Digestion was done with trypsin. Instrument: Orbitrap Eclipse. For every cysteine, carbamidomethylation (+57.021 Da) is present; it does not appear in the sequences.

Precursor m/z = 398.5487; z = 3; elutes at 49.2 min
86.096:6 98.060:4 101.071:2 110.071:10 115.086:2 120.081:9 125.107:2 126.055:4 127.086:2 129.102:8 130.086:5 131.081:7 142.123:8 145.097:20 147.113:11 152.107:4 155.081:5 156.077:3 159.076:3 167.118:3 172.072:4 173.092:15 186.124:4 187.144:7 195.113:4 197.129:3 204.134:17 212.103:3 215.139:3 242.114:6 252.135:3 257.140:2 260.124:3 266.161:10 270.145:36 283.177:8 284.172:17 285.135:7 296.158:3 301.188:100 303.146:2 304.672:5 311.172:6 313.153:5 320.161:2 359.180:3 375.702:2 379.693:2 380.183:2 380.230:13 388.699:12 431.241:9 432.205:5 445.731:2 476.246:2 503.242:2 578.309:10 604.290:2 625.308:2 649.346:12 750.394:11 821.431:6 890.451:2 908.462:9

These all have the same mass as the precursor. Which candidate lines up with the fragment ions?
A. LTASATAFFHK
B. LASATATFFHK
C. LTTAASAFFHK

Which one? A, LTASATAFFHK. Count of matched b and y ions: 10 for A, 6 for B and 6 for C.

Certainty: firm, 99%
Annotated peaks:
86.096,immonium L/I
110.071,immonium H
120.081,immonium F
129.102,y1-18
130.086,y1-17
147.113,y1
187.144,a2
197.129,b2-18
215.139,b2
242.114,TAS-18 internal
260.124,TAS internal
266.161,y2-18
284.172,y2
320.161,TAF internal
375.702,y6^2
431.241,y3
432.205,FFH internal
445.731,y8-18^2
503.242,AFFH internal
578.309,y4
649.346,y5
750.394,y6
821.431,y7
890.451,y8-18
908.462,y8